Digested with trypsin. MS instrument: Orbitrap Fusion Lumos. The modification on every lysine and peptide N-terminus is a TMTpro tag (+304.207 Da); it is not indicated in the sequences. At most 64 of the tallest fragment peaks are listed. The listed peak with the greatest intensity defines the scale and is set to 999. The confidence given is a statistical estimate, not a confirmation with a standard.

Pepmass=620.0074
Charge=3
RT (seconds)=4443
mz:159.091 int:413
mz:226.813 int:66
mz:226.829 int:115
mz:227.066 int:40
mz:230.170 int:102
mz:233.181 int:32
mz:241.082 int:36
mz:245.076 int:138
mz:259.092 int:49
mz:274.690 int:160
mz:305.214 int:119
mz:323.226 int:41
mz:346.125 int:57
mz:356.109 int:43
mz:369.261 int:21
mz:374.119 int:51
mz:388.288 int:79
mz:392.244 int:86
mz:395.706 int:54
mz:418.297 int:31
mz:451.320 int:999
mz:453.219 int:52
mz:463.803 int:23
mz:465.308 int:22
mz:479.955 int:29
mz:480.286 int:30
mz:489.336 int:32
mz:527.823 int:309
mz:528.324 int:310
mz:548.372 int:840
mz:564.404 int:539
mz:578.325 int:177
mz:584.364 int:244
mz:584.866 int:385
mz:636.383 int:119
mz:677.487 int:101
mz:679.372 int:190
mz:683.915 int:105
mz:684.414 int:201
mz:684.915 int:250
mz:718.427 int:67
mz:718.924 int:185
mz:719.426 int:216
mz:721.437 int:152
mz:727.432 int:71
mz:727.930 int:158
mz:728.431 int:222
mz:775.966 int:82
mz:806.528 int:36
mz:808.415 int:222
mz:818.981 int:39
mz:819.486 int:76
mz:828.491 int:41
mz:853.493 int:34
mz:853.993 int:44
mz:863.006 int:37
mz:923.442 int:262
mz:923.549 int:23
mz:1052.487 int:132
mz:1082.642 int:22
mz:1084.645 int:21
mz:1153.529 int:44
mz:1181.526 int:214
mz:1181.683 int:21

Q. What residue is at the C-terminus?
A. K, that is, lysine.

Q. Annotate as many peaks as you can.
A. 451.320 -> y(1) +K; 564.404 -> y(2) +L; 677.487 -> y(3) +L; 806.528 -> y(4) +E; 392.244 -> b(1) +S; 578.325 -> b(2) +W; 679.372 -> b(3) +T; 808.415 -> b(4) +E; 923.442 -> b(5) +D; 1052.487 -> b(6) +E; 1181.526 -> b(7) +E; 1153.529 -> a(7); 346.125 -> internal TED; 356.109 -> internal EDE-H2O; 374.119 -> internal EDE; 159.091 -> immonium W; 305.214 -> whole tag

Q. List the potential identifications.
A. SWTEDEELLK
Match confidence: high, 99%

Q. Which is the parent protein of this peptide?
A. Probable GTP-binding protein EngB (engB, Q6MPP2), residues 125 to 134.